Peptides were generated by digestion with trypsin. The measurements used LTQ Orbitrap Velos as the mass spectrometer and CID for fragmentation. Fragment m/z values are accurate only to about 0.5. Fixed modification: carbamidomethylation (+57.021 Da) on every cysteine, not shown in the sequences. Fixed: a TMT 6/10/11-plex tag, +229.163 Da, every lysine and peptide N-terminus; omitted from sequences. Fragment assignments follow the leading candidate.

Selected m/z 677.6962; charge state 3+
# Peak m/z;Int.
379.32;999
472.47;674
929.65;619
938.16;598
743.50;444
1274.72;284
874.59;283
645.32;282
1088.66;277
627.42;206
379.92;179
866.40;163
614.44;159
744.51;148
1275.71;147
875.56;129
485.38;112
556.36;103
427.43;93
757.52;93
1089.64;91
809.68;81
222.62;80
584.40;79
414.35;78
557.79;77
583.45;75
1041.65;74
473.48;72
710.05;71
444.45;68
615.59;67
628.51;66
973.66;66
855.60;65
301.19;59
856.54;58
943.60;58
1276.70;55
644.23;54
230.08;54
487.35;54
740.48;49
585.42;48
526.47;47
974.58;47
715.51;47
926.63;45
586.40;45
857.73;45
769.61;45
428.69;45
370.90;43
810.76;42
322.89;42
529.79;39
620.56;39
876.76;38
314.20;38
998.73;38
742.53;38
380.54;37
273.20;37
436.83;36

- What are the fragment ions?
  y(3) +LRR 444.45, y(3)²⁺ 222.62, y(5)²⁺ +AE 322.89, y(6) +L 757.52, y(6)²⁺ 379.32, y(7)²⁺ +D 436.83, y(8) +A 943.60, y(8)²⁺ 472.47, y(9)²⁺ +D 529.79, y(11)²⁺ +MV 645.32, y(14)²⁺ +AEE 809.68, y(15)²⁺ +L 866.40, b(1) +A 301.19, b(2) +L 414.35, b(3) +A 485.38, b(4) +E 614.44, b(5) +E 743.50, b(6) +M 874.59, b(7) +V 973.66, b(8) +D 1088.66, b(10) +AD 1274.72, y(3)-NH3 427.43, y(4)-NH3 556.36, y(5)-NH3 627.42, y(6)-NH3 740.48, y(7)-NH3 855.60, y(9)-NH3 1041.65, a(1) 273.20, a(5) 715.51, b(4)+i 615.59, y(5)-NH3+i 628.51, b(5)+i 744.51, b(6)+i 875.56, b(7)+i 974.58, b(8)+i 1089.64, b(10)+i 1275.71

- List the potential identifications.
  1. ALAEEMVDADLAELRR, probability 0.99

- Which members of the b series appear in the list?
  b1, b2, b3, b4, b5, b6, b7, b8 and b10.

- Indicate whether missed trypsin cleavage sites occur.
  Missed after R15; count 1.

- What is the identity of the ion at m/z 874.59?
  The peak at m/z 874.59 comes from b(6), that is, the first 6 residues (ALAEEM), charge 1+.